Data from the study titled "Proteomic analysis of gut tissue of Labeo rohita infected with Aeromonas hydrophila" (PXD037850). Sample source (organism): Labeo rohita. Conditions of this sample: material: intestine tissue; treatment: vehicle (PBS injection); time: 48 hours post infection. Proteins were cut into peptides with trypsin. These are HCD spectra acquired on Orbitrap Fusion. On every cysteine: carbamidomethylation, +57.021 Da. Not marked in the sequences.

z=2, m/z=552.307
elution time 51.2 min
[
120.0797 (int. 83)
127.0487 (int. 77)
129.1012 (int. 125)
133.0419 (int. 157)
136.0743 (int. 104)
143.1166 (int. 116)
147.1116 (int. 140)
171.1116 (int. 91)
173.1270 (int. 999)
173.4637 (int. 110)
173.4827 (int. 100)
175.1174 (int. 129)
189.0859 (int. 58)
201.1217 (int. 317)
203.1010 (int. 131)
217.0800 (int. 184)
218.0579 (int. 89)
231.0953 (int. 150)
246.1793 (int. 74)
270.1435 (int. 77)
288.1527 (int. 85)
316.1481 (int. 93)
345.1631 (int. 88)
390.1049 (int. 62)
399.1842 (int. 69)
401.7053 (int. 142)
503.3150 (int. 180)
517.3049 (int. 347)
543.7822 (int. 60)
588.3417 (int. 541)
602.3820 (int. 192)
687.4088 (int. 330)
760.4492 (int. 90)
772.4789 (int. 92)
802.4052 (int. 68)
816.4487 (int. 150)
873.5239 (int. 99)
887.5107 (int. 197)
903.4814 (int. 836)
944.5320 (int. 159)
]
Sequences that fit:
1) SISEVAGLTAR [high]
Bond coverage: 6 of 10; Measured neutral mass: 1102.599 Da
Marked peaks: a2 at 173.13; y9 at 903.48; y6 at 588.34; y5 at 517.30; y7 at 687.41; b2 at 201.12; internal SE at 217.08; y8 at 816.45; y1 at 175.12; internal VA-CO at 143.12; internal SEV at 316.15; internal VA at 171.11; b3 at 288.15; b3-H2O at 270.14; b4-H2O at 399.18; internal SE-CO at 189.09